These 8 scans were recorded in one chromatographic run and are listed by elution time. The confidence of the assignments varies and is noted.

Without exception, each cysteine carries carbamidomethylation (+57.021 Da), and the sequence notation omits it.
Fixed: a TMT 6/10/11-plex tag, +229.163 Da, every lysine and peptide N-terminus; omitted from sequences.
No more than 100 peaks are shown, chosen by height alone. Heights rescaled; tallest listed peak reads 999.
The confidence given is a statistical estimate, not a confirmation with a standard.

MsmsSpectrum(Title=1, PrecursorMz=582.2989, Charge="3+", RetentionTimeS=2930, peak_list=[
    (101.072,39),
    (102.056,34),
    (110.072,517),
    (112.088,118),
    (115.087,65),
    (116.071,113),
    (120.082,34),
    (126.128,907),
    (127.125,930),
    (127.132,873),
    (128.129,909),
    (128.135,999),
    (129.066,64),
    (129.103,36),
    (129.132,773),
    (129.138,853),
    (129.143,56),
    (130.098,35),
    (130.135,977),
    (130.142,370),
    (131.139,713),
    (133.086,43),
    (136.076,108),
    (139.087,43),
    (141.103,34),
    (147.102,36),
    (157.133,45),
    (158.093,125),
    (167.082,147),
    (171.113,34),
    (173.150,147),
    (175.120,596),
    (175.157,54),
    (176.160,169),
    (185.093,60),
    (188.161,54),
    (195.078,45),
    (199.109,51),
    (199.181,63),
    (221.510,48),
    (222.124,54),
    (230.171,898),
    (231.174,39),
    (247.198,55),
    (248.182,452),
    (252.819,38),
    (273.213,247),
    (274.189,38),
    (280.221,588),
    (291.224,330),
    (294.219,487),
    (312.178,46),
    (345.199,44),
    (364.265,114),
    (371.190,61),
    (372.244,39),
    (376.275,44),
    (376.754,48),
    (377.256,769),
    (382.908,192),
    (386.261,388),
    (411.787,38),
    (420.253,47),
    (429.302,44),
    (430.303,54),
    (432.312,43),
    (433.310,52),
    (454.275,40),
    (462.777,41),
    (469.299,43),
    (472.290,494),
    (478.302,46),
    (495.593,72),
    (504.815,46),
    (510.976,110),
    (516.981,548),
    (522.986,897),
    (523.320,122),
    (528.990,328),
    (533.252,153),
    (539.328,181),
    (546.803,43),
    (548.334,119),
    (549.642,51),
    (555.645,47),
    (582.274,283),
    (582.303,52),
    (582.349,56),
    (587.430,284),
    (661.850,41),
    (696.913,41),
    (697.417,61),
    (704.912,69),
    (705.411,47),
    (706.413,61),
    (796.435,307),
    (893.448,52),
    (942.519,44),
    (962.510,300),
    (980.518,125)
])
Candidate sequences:
1. KPS(ph)PSAS(ph)PTVR (0.95)
Matched peaks: [(175.120, "y1"), (274.189, "y2"), (472.290, "y4"), (587.430, "b1"), (294.219, "b1(2+)"), (158.093, "y1-NH3"), (454.275, "y4-H2O"), (796.435, "y8-H3PO4"), (377.256, "b3-H3PO4(2+)"), (469.299, "b5-H3PO4(2+)"), (504.815, "b6-H3PO4(2+)"), (549.642, "p-H3PO4(3+)"), (582.303, "p(3+)"), (112.088, "imm. R-NH3"), (230.171, "tag ion"), (126.128, "reporter"), (127.125, "reporter"), (127.132, "reporter"), (128.129, "reporter"), (128.135, "reporter"), (129.132, "reporter"), (129.138, "reporter"), (129.143, "reporter"), (130.135, "reporter"), (130.142, "reporter"), (131.139, "reporter"), (231.174, "tag ion 13C")]

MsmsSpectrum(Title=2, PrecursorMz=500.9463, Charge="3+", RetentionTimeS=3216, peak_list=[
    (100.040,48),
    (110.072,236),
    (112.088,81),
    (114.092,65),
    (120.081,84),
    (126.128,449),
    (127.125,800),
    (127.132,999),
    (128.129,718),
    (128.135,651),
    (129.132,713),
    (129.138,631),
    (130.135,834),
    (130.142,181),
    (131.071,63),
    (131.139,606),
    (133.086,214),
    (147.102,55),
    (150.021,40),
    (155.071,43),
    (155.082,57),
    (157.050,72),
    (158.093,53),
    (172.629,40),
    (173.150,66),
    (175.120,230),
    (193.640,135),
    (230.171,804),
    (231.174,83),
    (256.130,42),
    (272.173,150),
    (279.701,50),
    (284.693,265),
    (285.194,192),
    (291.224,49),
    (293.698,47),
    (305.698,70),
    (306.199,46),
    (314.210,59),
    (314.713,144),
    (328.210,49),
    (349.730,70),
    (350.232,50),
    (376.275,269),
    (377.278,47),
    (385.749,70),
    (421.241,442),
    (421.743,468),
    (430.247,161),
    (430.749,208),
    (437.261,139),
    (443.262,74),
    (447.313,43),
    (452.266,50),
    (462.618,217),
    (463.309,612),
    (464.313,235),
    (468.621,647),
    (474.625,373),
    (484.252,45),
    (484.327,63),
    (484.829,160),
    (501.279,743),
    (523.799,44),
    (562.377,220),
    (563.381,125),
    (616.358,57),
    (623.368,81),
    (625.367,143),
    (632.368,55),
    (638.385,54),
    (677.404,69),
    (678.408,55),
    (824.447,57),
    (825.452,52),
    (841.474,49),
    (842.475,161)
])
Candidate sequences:
1. RLS(ph)SADVSK (0.75)
2. RLSS(ph)ADVSK (0.20)
Too few site-determining ions to place the modification firmly.
Matched peaks (first sequence): [(376.275, "y1"), (463.309, "y2"), (562.377, "y3"), (677.404, "y4"), (193.640, "b1(2+)"), (284.693, "b3-H3PO4(2+)"), (328.210, "b4-H3PO4(2+)"), (841.474, "b6-H3PO4"), (421.241, "b6-H3PO4(2+)"), (112.088, "imm. R-NH3"), (230.171, "tag ion"), (126.128, "reporter"), (127.125, "reporter"), (127.132, "reporter"), (128.129, "reporter"), (128.135, "reporter"), (129.132, "reporter"), (129.138, "reporter"), (130.135, "reporter"), (130.142, "reporter"), (131.139, "reporter"), (231.174, "tag ion 13C"), (285.194, "b3-H3PO4(2+) 13C"), (377.278, "y1 13C"), (421.743, "b6-H3PO4(2+) 13C"), (464.313, "y2 13C"), (563.381, "y3 13C"), (678.408, "y4 13C")]

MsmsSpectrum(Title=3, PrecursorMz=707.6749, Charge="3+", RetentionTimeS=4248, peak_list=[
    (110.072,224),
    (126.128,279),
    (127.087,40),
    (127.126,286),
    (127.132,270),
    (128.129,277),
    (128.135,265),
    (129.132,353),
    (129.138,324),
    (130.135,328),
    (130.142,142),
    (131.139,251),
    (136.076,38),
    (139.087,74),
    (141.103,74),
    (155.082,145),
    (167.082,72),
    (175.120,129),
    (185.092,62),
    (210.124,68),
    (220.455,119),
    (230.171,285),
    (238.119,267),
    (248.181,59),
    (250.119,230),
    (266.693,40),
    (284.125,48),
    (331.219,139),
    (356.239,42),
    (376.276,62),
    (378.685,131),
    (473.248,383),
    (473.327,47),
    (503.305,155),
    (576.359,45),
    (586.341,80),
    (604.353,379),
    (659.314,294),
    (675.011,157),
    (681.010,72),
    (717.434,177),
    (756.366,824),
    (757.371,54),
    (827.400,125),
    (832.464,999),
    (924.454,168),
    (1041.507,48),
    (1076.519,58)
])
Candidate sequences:
1. TTATLDPTS(ph)PAPGEGPSGR (0.85)
2. TTATLDPT(ph)SPAPGEGPSGR (0.10)
Too few site-determining ions to place the modification firmly.
Matched peaks (first sequence): [(175.120, "y1"), (473.248, "y5"), (659.314, "y7"), (756.366, "y8"), (378.685, "y8(2+)"), (827.400, "y9"), (924.454, "y10"), (331.219, "b1"), (503.305, "b3"), (604.353, "b4"), (717.434, "b5"), (832.464, "b6"), (586.341, "b4-H2O"), (576.359, "a4"), (675.011, "p-H3PO4(3+)"), (127.087, "int. PG-CO"), (155.082, "int. PG"), (167.082, "int. PS-H2O"), (185.092, "int. PS"), (284.125, "int. PGE"), (230.171, "tag ion"), (126.128, "reporter"), (127.126, "reporter"), (127.132, "reporter"), (128.129, "reporter"), (128.135, "reporter"), (129.132, "reporter"), (129.138, "reporter"), (130.135, "reporter"), (130.142, "reporter"), (131.139, "reporter"), (757.371, "y8 13C")]

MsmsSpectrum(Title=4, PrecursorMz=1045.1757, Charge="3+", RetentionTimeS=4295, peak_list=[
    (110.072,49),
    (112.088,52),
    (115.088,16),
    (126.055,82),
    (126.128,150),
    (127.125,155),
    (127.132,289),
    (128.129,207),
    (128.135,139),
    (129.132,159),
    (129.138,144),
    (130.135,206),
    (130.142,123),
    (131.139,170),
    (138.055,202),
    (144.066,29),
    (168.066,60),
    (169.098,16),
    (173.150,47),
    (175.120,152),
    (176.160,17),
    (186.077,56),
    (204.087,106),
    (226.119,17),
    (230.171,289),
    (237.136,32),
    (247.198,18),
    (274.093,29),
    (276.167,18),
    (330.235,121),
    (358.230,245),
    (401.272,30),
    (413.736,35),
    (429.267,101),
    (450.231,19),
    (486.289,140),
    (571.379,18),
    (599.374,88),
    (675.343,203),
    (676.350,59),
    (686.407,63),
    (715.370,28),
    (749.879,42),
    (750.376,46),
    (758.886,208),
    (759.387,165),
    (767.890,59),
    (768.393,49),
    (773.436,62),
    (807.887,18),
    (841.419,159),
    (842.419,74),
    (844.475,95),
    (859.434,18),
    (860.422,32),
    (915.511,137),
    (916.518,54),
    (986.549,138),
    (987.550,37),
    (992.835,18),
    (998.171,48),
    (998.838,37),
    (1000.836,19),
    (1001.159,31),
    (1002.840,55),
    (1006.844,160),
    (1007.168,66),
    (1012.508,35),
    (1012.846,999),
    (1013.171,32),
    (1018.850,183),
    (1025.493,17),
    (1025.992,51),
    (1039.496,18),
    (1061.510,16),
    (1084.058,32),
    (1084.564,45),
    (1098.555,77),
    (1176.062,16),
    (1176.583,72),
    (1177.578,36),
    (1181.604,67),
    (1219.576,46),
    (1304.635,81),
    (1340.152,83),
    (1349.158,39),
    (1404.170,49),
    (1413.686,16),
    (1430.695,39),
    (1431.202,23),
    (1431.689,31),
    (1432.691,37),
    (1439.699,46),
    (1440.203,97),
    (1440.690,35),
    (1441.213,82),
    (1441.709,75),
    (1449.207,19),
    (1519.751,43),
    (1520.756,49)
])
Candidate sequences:
1. QAGLSSAAAPFSSDSPRPTHPS(ph)PQSSTR (0.98)
Matched peaks: [(175.120, "y1"), (276.167, "y2"), (450.231, "y4"), (675.343, "y6"), (358.230, "b1"), (429.267, "b2"), (486.289, "b3"), (599.374, "b4"), (686.407, "b5"), (773.436, "b6"), (844.475, "b7"), (915.511, "b8"), (986.549, "b9"), (1519.751, "b14"), (841.419, "y8-H3PO4"), (1176.583, "y11-H3PO4"), (715.370, "y13-H3PO4(2+)"), (758.886, "y14-H3PO4(2+)"), (1025.493, "y19-H3PO4(2+)"), (330.235, "a1"), (401.272, "a2"), (571.379, "a4"), (1012.508, "p-H3PO4(3+)"), (1039.496, "p-NH3(3+)"), (110.072, "imm. H"), (112.088, "imm. R-NH3"), (230.171, "tag ion"), (126.128, "reporter"), (127.125, "reporter"), (127.132, "reporter"), (128.129, "reporter"), (128.135, "reporter"), (129.132, "reporter"), (129.138, "reporter"), (130.135, "reporter"), (130.142, "reporter"), (131.139, "reporter"), (676.350, "y6 13C"), (759.387, "y14-H3PO4(2+) 13C"), (842.419, "y8-H3PO4 13C"), (916.518, "b8 13C"), (987.550, "b9 13C"), (1177.578, "y11-H3PO4 13C"), (1520.756, "b14 13C")]

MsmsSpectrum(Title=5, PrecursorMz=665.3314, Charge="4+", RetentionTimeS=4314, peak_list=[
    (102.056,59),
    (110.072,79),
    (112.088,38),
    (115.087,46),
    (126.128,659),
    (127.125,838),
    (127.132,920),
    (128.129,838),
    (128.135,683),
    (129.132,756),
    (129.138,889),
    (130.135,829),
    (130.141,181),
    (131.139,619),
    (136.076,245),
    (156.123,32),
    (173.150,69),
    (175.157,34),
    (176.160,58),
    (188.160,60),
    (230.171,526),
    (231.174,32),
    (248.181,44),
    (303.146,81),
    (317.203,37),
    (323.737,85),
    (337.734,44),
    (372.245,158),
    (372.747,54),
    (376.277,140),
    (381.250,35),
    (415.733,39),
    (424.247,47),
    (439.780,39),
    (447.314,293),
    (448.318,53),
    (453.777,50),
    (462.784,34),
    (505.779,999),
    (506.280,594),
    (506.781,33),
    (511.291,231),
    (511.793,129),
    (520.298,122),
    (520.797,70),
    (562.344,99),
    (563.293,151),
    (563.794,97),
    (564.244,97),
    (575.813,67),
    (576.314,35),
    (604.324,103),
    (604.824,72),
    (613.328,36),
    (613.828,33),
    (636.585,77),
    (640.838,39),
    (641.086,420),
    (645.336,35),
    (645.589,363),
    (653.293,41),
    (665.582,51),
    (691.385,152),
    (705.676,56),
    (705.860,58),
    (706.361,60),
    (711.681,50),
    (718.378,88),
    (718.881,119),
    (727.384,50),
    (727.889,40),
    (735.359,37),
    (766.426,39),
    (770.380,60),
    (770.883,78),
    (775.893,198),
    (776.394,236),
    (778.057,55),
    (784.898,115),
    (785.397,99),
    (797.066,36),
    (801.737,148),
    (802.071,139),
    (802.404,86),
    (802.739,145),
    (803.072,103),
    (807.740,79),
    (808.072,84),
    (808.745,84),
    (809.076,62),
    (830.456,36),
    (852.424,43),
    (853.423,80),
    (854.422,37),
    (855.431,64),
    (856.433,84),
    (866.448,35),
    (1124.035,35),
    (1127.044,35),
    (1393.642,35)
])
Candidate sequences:
1. SKS(ph)YDEGLDDYREDAK (0.98)
Matched peaks: [(376.277, "y1"), (447.314, "y2"), (562.344, "y3"), (691.385, "y4"), (424.247, "y5(2+)"), (505.779, "y6(2+)"), (563.293, "y7(2+)"), (705.860, "y10(2+)"), (770.380, "y11(2+)"), (317.203, "b1"), (337.734, "b2(2+)"), (830.456, "y5-NH3"), (415.733, "y5-NH3(2+)"), (372.245, "b3-H3PO4(2+)"), (453.777, "b4-H3PO4(2+)"), (511.291, "b5-H3PO4(2+)"), (575.813, "b6-H3PO4(2+)"), (604.324, "b7-H3PO4(2+)"), (718.378, "b9-H3PO4(2+)"), (775.893, "b10-H3PO4(2+)"), (640.838, "p-H3PO4(4+)"), (564.244, "int. DYRE"), (102.056, "imm. E"), (112.088, "imm. R-NH3"), (136.076, "imm. Y"), (230.171, "tag ion"), (126.128, "reporter"), (127.125, "reporter"), (127.132, "reporter"), (128.129, "reporter"), (128.135, "reporter"), (129.132, "reporter"), (129.138, "reporter"), (130.135, "reporter"), (130.141, "reporter"), (131.139, "reporter"), (231.174, "tag ion 13C"), (372.747, "b3-H3PO4(2+) 13C"), (448.318, "y2 13C"), (506.280, "y6(2+) 13C"), (506.781, "y6(2+) 13C2"), (511.793, "b5-H3PO4(2+) 13C"), (563.794, "y7(2+) 13C"), (576.314, "b6-H3PO4(2+) 13C"), (604.824, "b7-H3PO4(2+) 13C"), (706.361, "y10(2+) 13C"), (718.881, "b9-H3PO4(2+) 13C"), (770.883, "y11(2+) 13C"), (776.394, "b10-H3PO4(2+) 13C")]

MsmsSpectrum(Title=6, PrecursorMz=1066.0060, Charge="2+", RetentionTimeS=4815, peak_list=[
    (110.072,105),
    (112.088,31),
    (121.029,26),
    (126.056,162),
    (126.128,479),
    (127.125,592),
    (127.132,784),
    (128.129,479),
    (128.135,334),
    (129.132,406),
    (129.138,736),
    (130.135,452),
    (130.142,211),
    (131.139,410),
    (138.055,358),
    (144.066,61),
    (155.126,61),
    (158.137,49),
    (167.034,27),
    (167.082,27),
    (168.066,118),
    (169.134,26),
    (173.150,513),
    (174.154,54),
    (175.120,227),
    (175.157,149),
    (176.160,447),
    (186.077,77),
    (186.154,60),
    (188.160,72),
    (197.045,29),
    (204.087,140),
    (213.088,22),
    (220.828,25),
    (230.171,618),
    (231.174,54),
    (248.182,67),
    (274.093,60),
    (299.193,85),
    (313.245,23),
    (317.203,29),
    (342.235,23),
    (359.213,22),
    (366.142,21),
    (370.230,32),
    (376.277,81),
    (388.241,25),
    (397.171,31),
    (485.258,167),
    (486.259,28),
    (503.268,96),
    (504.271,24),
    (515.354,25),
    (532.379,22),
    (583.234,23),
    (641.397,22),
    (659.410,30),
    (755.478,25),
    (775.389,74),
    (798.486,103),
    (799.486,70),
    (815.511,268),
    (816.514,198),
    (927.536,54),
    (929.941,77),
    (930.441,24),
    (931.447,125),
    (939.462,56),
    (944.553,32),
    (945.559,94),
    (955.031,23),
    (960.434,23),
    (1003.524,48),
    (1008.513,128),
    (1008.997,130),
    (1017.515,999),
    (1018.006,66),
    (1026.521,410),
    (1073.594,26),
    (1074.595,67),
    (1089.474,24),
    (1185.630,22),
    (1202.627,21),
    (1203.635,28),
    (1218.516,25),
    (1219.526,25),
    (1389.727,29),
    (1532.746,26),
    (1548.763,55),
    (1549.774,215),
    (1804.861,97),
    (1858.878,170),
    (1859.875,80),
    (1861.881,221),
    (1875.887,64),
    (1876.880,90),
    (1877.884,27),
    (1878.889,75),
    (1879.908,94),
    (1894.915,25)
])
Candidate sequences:
1. S(ph)ADCSVEEEPWKR (0.99)
Matched peaks: [(175.120, "y1"), (532.379, "y2"), (815.511, "y4"), (944.553, "y5"), (1073.594, "y6"), (1202.627, "y7"), (1548.763, "y10"), (397.171, "b1"), (583.234, "b3"), (515.354, "y2-NH3"), (798.486, "y4-NH3"), (927.536, "y5-NH3"), (370.230, "b2-H3PO4"), (485.258, "b3-H3PO4"), (960.434, "b7-H3PO4"), (1089.474, "b8-H3PO4"), (1218.516, "b9-H3PO4"), (112.088, "imm. R-NH3"), (230.171, "tag ion"), (126.128, "reporter"), (127.125, "reporter"), (127.132, "reporter"), (128.129, "reporter"), (128.135, "reporter"), (129.132, "reporter"), (129.138, "reporter"), (130.135, "reporter"), (130.142, "reporter"), (131.139, "reporter"), (231.174, "tag ion 13C"), (486.259, "b3-H3PO4 13C"), (799.486, "y4-NH3 13C"), (816.514, "y4 13C"), (1203.635, "y7 13C"), (1219.526, "b9-H3PO4 13C")]

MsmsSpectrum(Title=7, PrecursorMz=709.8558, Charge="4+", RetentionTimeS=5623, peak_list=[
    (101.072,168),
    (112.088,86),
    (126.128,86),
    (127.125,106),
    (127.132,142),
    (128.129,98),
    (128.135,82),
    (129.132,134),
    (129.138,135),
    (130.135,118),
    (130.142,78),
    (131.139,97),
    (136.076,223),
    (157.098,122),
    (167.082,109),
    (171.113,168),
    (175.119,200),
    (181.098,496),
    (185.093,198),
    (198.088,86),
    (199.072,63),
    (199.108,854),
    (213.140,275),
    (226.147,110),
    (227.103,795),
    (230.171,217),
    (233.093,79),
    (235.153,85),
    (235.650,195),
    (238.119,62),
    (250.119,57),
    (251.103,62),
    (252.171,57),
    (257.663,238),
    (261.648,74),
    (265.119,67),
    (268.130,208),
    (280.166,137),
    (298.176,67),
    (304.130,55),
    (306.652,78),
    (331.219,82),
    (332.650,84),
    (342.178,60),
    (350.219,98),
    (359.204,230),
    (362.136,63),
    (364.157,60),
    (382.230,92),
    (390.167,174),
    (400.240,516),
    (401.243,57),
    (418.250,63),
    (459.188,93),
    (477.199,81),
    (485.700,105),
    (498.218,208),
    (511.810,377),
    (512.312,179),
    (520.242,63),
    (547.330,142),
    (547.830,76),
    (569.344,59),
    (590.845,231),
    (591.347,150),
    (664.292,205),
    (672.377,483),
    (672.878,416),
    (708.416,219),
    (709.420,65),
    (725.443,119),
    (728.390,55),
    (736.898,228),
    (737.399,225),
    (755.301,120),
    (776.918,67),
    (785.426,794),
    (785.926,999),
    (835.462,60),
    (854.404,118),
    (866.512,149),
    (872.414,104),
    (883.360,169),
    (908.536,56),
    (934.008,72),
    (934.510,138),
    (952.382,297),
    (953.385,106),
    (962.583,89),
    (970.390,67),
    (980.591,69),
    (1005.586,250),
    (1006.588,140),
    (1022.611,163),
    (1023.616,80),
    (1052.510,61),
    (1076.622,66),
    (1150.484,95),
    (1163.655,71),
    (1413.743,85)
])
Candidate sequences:
1. TS(ph)PCQSPTVPEYSAPSLPIRPSR (0.98)
Matched peaks: [(175.119, "y1"), (359.204, "y3"), (725.443, "y6"), (1022.611, "y9"), (511.810, "y9(2+)"), (547.330, "y10(2+)"), (590.845, "y11(2+)"), (672.377, "y12(2+)"), (736.898, "y13(2+)"), (785.426, "y14(2+)"), (934.008, "y17(2+)"), (331.219, "b1"), (498.218, "b2"), (755.301, "b4"), (883.360, "b5"), (970.390, "b6"), (342.178, "y3-NH3"), (908.536, "y8-NH3"), (1005.586, "y9-NH3"), (1076.622, "y10-NH3"), (1163.655, "y11-NH3"), (728.390, "y13-NH3(2+)"), (776.918, "y14-NH3(2+)"), (400.240, "b2-H3PO4"), (872.414, "b6-H3PO4"), (952.382, "b6-H2O"), (1150.484, "b8-H2O"), (280.166, "int. PTV-H2O"), (298.176, "int. PTV"), (390.167, "int. PEY"), (477.199, "int. PEYS"), (101.072, "imm. Q"), (112.088, "imm. R-NH3"), (136.076, "imm. Y"), (230.171, "tag ion"), (126.128, "reporter"), (127.125, "reporter"), (127.132, "reporter"), (128.129, "reporter"), (128.135, "reporter"), (129.132, "reporter"), (129.138, "reporter"), (130.135, "reporter"), (130.142, "reporter"), (131.139, "reporter"), (401.243, "b2-H3PO4 13C"), (512.312, "y9(2+) 13C"), (547.830, "y10(2+) 13C"), (591.347, "y11(2+) 13C"), (672.878, "y12(2+) 13C"), (737.399, "y13(2+) 13C"), (785.926, "y14(2+) 13C"), (934.510, "y17(2+) 13C"), (953.385, "b6-H2O 13C"), (1006.588, "y9-NH3 13C"), (1023.616, "y9 13C")]

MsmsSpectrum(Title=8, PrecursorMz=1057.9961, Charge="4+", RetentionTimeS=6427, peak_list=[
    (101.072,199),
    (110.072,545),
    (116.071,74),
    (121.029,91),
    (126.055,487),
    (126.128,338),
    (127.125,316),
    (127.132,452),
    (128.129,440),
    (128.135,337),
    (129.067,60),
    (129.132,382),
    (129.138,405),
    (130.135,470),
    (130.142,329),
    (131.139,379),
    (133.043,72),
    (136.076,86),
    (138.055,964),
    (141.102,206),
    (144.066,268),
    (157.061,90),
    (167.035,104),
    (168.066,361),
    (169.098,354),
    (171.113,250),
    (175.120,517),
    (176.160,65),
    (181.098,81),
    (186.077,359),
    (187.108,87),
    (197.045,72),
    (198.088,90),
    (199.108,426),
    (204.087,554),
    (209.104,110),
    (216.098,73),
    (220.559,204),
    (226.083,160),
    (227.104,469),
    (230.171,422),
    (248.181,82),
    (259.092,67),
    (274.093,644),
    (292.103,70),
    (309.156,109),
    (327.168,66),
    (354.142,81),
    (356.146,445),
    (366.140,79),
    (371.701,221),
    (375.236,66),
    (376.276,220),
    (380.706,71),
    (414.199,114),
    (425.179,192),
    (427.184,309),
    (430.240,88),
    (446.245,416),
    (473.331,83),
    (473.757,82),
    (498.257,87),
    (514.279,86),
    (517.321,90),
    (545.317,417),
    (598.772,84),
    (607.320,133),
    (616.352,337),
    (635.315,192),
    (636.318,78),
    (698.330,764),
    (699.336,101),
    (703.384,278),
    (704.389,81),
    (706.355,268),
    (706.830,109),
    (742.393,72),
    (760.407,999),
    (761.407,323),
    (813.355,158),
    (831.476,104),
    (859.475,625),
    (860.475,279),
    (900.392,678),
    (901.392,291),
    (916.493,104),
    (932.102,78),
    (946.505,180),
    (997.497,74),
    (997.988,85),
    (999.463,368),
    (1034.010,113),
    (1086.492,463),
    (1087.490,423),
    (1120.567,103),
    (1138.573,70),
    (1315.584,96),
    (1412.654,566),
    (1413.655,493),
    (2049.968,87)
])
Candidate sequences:
1. SEVASGVSSSSST(ph)PAITDHAPLPEEAPTQSVSDCYTVR (0.45)
2. SEVASGVSSSSS(ph)TPAITDHAPLPEEAPTQSVSDCYTVR (0.15)
3. SEVASGVSSSS(ph)STPAITDHAPLPEEAPTQSVSDCYTVR (0.15)
4. SEVASGVSSSSSTPAIT(ph)DHAPLPEEAPTQSVSDCYTVR (0.05)
Too few site-determining ions to place the modification firmly.
Matched peaks (first sequence): [(175.120, "y1"), (375.236, "y3"), (698.330, "y5"), (813.355, "y6"), (900.392, "y7"), (999.463, "y8"), (1086.492, "y9"), (1412.654, "y12"), (706.830, "y12(2+)"), (446.245, "b2"), (545.317, "b3"), (616.352, "b4"), (703.384, "b5"), (760.407, "b6"), (859.475, "b7"), (946.505, "b8"), (1120.567, "b10"), (598.772, "y10-H2O(2+)"), (742.393, "b6-H2O"), (517.321, "a3"), (831.476, "a7"), (141.102, "int. PA-CO"), (169.098, "int. PA"), (171.113, "int. VA"), (181.098, "int. PT-H2O"), (187.108, "int. VS"), (198.088, "int. QS-H2O"), (199.108, "int. PT"), (209.104, "int. HA"), (216.098, "int. QS"), (227.104, "int. PE"), (259.092, "int. EE"), (309.156, "int. PTQ-H2O"), (327.168, "int. PTQ"), (354.142, "int. TDH"), (356.146, "int. PEE"), (414.199, "int. PTQS"), (425.179, "int. TDHA"), (427.184, "int. PEEA"), (498.257, "int. PAITD"), (635.315, "int. PAITDH"), (101.072, "imm. Q"), (110.072, "imm. H"), (133.043, "imm. C(cam)"), (136.076, "imm. Y"), (230.171, "tag ion"), (126.128, "reporter"), (127.125, "reporter"), (127.132, "reporter"), (128.129, "reporter"), (128.135, "reporter"), (129.132, "reporter"), (129.138, "reporter"), (130.135, "reporter"), (130.142, "reporter"), (131.139, "reporter"), (636.318, "int. PAITDH 13C"), (699.336, "y5 13C"), (704.389, "b5 13C"), (761.407, "b6 13C"), (860.475, "b7 13C"), (901.392, "y7 13C"), (1087.490, "y9 13C"), (1413.655, "y12 13C")]

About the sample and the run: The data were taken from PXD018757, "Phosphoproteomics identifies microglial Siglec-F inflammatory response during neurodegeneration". Sample from Mus musculus. Sample conditions: method: TMT labelled, phosphopeptide enrichment, LC-MS/MS. Digestion enzyme: trypsin. Which fragmentation method? HCD.